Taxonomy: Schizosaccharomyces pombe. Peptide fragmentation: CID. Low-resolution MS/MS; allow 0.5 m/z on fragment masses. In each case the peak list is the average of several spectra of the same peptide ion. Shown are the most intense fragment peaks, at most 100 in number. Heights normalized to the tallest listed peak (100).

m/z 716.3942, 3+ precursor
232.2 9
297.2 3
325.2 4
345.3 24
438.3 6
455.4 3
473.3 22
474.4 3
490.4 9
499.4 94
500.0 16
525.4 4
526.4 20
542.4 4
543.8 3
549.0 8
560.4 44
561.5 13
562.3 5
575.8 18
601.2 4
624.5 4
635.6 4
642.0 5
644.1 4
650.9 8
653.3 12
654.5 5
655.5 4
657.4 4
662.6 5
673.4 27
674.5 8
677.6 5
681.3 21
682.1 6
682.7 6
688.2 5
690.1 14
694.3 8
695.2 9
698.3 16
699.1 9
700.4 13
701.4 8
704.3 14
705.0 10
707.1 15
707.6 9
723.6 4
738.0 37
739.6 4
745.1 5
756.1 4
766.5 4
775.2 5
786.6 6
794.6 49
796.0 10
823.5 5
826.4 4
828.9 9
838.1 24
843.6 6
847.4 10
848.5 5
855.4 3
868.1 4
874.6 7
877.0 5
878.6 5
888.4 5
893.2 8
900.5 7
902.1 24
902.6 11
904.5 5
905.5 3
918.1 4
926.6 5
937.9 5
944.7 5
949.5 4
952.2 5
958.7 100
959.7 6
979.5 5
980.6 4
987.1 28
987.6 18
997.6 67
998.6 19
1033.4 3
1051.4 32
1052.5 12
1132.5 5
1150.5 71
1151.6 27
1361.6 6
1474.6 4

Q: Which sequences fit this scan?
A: VPVVTGFFGM[Oxidation]VPGGLLSQIGR 0.99

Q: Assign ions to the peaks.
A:
m/z 232.2: y2
m/z 345.3: y3
m/z 473.3: y4
m/z 474.4: y4 13C
m/z 490.4: y10-H2O++
m/z 499.4: y10++
m/z 526.4: b10++
m/z 542.4: y5-H2O
m/z 549.0: y11++
m/z 560.4: y5
m/z 561.5: y5 13C
m/z 575.8: b11++
m/z 624.5: b12++
m/z 650.9: y13++
m/z 653.3: b13++
m/z 673.4: y6
m/z 674.5: y6 13C
m/z 681.3: b14++
m/z 700.4: b7
m/z 701.4: b7 13C
m/z 738.0: b15++
m/z 786.6: y7
m/z 794.6: b16++
m/z 828.9: b17-H2O++
m/z 838.1: b17++
m/z 843.6: y8
m/z 847.4: b8
m/z 848.5: b8 13C
m/z 877.0: y17++
m/z 893.2: b18-H2O++
m/z 900.5: y9
m/z 902.1: b18++
m/z 904.5: b9
m/z 905.5: b9 13C
m/z 926.6: y18++
m/z 958.7: b19++
m/z 987.1: b20++
m/z 997.6: y10
m/z 998.6: y10 13C
m/z 1051.4: b10
m/z 1052.5: b10 13C
m/z 1150.5: b11
m/z 1151.6: b11 13C
m/z 1361.6: b14

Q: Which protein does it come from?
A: Aspartokinase (hom3, O60163), residues 205 to 225.

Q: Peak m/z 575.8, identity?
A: The peak at m/z 575.8 is assigned to b11++, which represents the first 11 residues (VPVVTGFFGMV), charge 2+.

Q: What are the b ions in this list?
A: b7, b8, b9, b10, b11, b12, b13, b14, b15, b16, b17, b18, b19 and b20.